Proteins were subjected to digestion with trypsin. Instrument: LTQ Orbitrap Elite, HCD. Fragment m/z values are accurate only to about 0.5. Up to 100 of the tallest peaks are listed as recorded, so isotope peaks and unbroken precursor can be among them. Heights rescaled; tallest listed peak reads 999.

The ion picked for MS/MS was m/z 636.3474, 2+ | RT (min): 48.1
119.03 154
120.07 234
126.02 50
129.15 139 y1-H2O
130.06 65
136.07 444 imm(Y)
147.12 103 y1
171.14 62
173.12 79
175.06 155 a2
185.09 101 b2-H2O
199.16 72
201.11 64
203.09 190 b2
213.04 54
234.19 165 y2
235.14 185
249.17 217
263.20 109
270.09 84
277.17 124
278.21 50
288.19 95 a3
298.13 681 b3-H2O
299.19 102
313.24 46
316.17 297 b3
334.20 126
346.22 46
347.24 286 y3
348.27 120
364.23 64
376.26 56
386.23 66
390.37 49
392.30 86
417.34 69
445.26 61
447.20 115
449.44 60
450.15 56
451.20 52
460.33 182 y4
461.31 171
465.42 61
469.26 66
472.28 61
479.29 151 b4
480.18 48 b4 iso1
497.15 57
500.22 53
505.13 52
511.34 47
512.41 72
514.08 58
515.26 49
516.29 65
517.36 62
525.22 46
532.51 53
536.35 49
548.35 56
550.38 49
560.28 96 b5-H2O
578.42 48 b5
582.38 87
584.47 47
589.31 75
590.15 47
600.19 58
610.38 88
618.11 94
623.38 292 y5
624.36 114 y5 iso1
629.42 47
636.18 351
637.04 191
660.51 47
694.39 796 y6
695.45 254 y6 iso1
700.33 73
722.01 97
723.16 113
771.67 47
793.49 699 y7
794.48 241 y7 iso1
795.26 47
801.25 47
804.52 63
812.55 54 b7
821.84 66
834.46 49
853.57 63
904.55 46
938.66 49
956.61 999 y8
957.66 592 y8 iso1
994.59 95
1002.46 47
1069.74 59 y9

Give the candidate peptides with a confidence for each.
{"DSIYVAYILSK": "99%"}

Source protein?
PP-loop domain protein (Ccel_3258, B8I0Z1, Ruminiclostridium cellulolyticum), residues 77 to 87.

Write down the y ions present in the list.
y1, y2, y3, y4, y5, y6, y7, y8 and y9.

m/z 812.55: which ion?
m/z 812.55 represents b7, namely the first 7 residues (DSIYVAY), charge 1+.